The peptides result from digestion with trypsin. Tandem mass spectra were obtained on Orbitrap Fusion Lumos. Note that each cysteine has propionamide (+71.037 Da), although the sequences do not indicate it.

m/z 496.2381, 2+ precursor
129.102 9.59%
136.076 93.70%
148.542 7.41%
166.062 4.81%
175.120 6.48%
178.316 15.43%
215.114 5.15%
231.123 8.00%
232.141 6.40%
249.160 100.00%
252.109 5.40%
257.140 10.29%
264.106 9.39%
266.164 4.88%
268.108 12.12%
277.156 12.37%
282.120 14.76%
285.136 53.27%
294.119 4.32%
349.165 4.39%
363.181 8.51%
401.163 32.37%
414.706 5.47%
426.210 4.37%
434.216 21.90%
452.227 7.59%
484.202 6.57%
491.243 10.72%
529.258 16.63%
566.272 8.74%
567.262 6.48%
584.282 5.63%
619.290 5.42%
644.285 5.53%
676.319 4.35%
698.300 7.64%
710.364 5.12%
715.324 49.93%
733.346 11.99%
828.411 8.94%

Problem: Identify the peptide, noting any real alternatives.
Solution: YIADKHNM (confident, 99%)

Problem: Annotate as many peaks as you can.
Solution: 136.076 Y immonium, 249.160 a2, 252.109 int. HN, 264.106 y2, 266.164 int. KH, 277.156 b2, 349.165 y6-H2O²⁺, 401.163 y3, 414.706 y7²⁺, 452.227 int. ADKH, 529.258 y4, 644.285 y5, 698.300 y6-NH3, 710.364 b6-H2O, 715.324 y6, 828.411 y7

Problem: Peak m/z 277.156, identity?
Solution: The peak at m/z 277.156 is b2: the first 2 residues (YI), charge 1+.